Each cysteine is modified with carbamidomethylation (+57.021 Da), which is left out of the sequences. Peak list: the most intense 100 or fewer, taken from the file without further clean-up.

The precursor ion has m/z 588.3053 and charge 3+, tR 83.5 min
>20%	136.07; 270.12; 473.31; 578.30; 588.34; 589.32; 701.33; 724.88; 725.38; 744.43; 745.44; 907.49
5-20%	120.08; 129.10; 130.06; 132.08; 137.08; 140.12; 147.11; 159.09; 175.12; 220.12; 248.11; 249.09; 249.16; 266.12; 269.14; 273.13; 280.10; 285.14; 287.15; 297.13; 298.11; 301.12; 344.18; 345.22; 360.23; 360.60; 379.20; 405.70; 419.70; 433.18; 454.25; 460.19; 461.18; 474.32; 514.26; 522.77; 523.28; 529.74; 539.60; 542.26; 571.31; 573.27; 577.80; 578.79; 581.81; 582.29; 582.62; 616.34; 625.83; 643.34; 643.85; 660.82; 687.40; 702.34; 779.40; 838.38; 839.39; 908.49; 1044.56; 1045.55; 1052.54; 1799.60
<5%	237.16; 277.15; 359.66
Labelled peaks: 129.10 = y1-H2O, 136.07 = Y immonium, 137.08 = Y immonium iso1, 147.11 = y1, 159.09 = W immonium, 237.16 = y4 2+, 249.16 = internal YL-CO, 273.13 = internal HY-CO, 277.15 = internal YL, 287.15 = a2, 297.13 = b2-H2O, 298.11 = b2-NH3, 301.12 = internal HY, 360.23 = y3, 379.20 = internal LQH, 419.70 = b6-H2O 2+, 454.25 = y8 2+, 460.19 = b3-H2O, 473.31 = y4, 474.32 = y4 iso1, 514.26 = y9-NH3 2+, 522.77 = y9 2+, 523.28 = y9 2+ iso1, 529.74 = b8-H2O 2+, 542.26 = internal YLQH, 571.31 = y5-NH3, 573.27 = b4-H2O, 577.80 = y10-H2O 2+, 578.30 = y10-NH3 2+, 582.29 = precursor-H2O 3+, 582.62 = precursor-H2O 3+ iso1, 643.34 = y11 2+, 643.85 = y11 2+ iso1, 687.40 = y6, 701.33 = b5-H2O, 702.34 = b5-H2O iso1, 724.88 = y12 2+, 725.38 = y12 2+ iso1, 744.43 = y7, 745.44 = y7 iso1, 838.38 = b6-H2O, 839.39 = b6-H2O iso1, 907.49 = y8, 908.49 = y8 iso1, 1044.56 = y9, 1045.55 = y9 iso1
Assignment: QWYLQHYGVDIGRK (firm)
Molecular formula: C82H119N23O21 | Backbone bonds with an ion: 9 of 13 | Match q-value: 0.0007 | Neutral mass: 1761.894 Da | Stretches of unproven order: Q1-W2, L4-Q5, V9-D10, G12-R13

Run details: Enzyme: trypsin. Instrument = Orbitrap Exploris 480; fragmentation = HCD.